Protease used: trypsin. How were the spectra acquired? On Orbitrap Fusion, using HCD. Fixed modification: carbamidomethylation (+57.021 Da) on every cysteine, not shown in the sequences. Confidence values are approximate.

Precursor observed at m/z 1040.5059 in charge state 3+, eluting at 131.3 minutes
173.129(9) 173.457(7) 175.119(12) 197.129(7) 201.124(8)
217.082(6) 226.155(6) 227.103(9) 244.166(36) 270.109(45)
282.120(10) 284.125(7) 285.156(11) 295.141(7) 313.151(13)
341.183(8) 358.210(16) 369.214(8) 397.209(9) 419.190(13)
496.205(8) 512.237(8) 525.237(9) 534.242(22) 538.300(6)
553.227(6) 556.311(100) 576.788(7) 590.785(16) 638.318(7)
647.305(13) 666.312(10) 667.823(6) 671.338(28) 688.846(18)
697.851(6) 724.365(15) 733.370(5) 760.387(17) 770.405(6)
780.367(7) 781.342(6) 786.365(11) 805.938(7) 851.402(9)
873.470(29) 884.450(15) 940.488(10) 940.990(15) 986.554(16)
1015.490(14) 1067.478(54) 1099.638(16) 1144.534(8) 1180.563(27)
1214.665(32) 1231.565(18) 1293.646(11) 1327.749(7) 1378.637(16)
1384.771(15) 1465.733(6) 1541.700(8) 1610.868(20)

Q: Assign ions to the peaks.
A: internal TD (217.082), y2-H2O (226.155), y2 (244.166), b3 (282.120), internal PTN-H2O (295.141), internal PTN (313.151), y3-NH3 (341.183), y3 (358.210), b12-H2O++ (525.237), b12++ (534.242), y5-H2O (538.300), y5 (556.311), b13++ (590.785), b14-H2O++ (638.318), y6 (671.338), b15-H2O++ (688.846), b15++ (697.851), b16-H2O++ (724.365), b16++ (733.370), y7 (770.405), b9 (780.367), b10 (851.402), y8 (884.450), y9 (1015.490), b12 (1067.478), y10 (1144.534), b13 (1180.563), y11 (1231.565), b14 (1293.646), y12 (1378.637), b16 (1465.733), y13 (1541.700)

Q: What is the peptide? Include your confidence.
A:
  SGHPGGSLSATDILTALYFSEMNVDPTNPK: high, 99%
Probably mixed in: SIPGDPEGIDLILLIDEDR (2+), giving y1 (175.119), b2 (201.124), y3 (419.190), y5 (647.305), y6 (760.387), y7 (873.470), y8 (986.554), y9 (1099.638), y10 (1214.665), y11 (1327.749), y12 (1384.771), y14 (1610.868)